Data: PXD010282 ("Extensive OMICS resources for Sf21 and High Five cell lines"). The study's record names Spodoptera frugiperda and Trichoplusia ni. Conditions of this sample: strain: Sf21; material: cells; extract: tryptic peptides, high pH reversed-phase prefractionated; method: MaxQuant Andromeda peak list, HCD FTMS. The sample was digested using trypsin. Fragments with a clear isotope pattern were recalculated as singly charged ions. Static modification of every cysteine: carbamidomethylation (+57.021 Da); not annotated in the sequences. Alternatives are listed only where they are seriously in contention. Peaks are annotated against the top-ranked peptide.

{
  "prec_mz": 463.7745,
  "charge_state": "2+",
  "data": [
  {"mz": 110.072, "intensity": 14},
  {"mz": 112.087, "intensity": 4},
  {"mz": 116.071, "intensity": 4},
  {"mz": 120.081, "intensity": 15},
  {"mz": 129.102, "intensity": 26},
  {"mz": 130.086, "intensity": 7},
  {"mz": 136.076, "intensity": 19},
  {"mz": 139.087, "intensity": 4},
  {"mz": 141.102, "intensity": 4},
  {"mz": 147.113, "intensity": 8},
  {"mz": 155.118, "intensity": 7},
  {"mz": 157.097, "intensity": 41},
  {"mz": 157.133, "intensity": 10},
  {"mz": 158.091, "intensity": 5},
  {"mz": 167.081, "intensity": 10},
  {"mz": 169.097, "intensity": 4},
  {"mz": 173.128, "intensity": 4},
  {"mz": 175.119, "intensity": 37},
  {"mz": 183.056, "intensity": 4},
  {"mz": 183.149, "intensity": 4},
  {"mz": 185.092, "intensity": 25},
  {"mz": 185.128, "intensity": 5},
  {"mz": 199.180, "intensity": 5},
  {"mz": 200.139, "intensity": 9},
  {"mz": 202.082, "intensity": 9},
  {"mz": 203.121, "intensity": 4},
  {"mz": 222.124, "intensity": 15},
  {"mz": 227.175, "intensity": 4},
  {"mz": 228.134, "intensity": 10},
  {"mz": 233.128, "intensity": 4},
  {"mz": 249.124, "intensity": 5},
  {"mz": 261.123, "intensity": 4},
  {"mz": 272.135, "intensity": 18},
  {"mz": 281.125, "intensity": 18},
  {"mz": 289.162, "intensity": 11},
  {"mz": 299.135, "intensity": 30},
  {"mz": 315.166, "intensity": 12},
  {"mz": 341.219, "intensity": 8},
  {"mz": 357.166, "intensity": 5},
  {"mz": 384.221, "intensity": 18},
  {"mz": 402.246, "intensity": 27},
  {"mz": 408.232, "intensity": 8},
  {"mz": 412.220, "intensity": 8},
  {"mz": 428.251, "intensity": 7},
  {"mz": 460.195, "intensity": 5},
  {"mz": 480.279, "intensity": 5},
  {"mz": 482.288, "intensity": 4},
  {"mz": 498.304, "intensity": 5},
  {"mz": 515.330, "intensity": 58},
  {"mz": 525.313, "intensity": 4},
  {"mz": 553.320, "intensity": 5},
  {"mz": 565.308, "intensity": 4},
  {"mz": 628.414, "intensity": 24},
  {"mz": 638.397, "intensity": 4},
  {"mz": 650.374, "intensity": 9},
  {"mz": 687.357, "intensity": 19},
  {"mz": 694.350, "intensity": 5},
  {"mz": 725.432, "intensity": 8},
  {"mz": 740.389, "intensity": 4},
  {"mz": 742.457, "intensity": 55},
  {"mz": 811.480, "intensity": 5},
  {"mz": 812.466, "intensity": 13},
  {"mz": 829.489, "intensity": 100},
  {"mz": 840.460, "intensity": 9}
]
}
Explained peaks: 175.12 y1 +R | 289.16 y2 +N | 402.25 y3 +I | 515.33 y4 +L | 628.41 y5 +I | 742.46 y6 +N | 829.49 y7 +S | 185.09 b2 +PS | 299.14 b3 +N | 412.22 b4 +I | 158.09 y1-NH3 | 272.14 y2-NH3 | 498.30 y4-NH3 | 725.43 y6-NH3 | 811.48 y7-H2O | 812.47 y7-NH3 | 167.08 b2-H2O | 281.13 b3-H2O | 157.10 a2 | 384.22 a4 | 199.18 IL-CO internal | 200.14 NI-CO internal | 202.08 SN internal | 227.18 IL internal | 228.13 NI internal | 315.17 SNI internal | 341.22 NIL internal | 428.25 SNIL internal | 112.09 imm R-NH3
Best candidate: PSNILINR (probable, 90%)
Elemental formula: C40H71N13O12; Precursor mass error: -0.1 ppm; Explained intensity: 69%; Bonds covered: 7 of 7